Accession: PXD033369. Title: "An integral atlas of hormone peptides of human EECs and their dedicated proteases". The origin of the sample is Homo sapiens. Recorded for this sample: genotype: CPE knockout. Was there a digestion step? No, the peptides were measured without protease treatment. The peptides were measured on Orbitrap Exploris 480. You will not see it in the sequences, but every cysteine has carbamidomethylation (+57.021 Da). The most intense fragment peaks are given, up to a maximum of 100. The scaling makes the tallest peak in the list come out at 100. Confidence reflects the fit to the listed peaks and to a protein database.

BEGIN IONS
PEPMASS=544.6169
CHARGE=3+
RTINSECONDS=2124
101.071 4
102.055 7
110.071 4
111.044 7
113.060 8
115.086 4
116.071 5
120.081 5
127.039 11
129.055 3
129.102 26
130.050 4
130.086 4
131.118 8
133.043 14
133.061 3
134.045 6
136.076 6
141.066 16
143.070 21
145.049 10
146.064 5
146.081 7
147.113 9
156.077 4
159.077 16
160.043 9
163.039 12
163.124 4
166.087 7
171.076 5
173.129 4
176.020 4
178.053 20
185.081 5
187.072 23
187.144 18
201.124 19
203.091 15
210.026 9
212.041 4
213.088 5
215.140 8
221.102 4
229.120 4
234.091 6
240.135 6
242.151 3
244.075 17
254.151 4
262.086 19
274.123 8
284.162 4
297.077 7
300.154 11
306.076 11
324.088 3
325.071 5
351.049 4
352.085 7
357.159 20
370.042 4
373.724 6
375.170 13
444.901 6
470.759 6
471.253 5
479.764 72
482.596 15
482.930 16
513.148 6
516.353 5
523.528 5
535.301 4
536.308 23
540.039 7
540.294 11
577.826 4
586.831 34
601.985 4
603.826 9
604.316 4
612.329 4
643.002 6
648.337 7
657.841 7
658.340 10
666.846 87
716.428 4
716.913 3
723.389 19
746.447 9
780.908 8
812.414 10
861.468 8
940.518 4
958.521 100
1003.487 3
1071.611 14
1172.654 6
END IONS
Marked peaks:
- y1 +K, 147.113
- y4 +KQI, 516.353
- y6 +TE, 746.447
- y6²⁺, 373.724
- y7 +D, 861.468
- y8 +P, 958.521
- y8²⁺, 479.764
- y9 +L, 1071.611
- y9²⁺, 536.308
- y10 +T, 1172.654
- y10²⁺, 586.831
- y11²⁺ +C, 666.846
- y11³⁺, 444.901
- y12²⁺ +I, 723.389
- y12³⁺, 482.596
- y13²⁺ +D, 780.908
- b2 +AD, 187.072
- b3 +I, 300.154
- y1-H2O, 129.102
- y1-NH3, 130.086
- y8-H2O, 940.518
- y8-H2O²⁺, 470.759
- y8-NH3²⁺, 471.253
- y10-H2O²⁺, 577.826
- y11-H2O²⁺, 657.841
- a2, 159.077
- internal TL-CO, 187.144
- internal DI-CO, 201.124
- internal PD, 213.088
- internal TL, 215.140
- internal DI, 229.120
- internal CT-CO, 234.091
- internal QI, 242.151
- internal CT-H2O, 244.075
- internal CT, 262.086
- internal IC, 274.123
- internal ICT-H2O, 357.159
- internal ICT, 375.170
- immonium Q, 101.071
- immonium E, 102.055
- immonium C(cam), 133.043
- y12³⁺ M+1, 482.930
- y11-H2O²⁺ M+1, 658.340
Best match: ADICTLPDTEKQIK 99%
Modified residues: only the fixed ones; Chemical formula: C69H118N18O25S; Monoisotopic mass: 1630.8236 Da; Precursor mass error: +3.2 ppm; Backbone bonds with an ion: 10 of 13; Protein match: Albumin (ALB, P02769); Measured neutral mass: 1630.829 Da